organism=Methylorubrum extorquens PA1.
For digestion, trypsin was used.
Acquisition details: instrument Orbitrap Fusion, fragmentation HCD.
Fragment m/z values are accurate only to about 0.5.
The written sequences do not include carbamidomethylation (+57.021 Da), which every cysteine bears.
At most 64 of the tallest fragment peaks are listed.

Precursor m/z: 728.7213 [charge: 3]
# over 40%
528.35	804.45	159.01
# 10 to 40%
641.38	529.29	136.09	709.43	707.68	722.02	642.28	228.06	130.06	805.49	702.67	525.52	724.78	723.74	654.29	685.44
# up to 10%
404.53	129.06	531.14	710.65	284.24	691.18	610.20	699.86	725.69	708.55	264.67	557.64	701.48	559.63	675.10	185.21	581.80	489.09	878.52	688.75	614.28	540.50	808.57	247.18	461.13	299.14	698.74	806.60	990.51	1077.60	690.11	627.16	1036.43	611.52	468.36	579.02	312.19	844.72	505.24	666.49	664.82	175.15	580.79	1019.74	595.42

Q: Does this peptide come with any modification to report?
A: No, there is none to report.

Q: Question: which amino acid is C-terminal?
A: R (arginine).

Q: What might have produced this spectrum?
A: LNAPDVVVLDASWYLPAQGR
Confidence: 99%
Other contenders: -

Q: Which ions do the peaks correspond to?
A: 136.09 = Y immonium, 159.01 = W immonium, 175.15 = y1, 228.06 = b2, 264.67 = y5^2, 299.14 = b3, 528.35 = y5, 529.29 = y5 iso1, 610.20 = b6, 641.38 = y6, 691.18 = b13^2, 709.43 = b7, 804.45 = y7, 805.49 = y7 iso1, 808.57 = b8, 990.51 = y8, 1077.60 = y9

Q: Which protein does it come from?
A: 3-mercaptopyruvate sulfurtransferase (sseA, A0A2N9ARF7), residues 16 to 35.

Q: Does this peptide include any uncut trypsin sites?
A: Zero.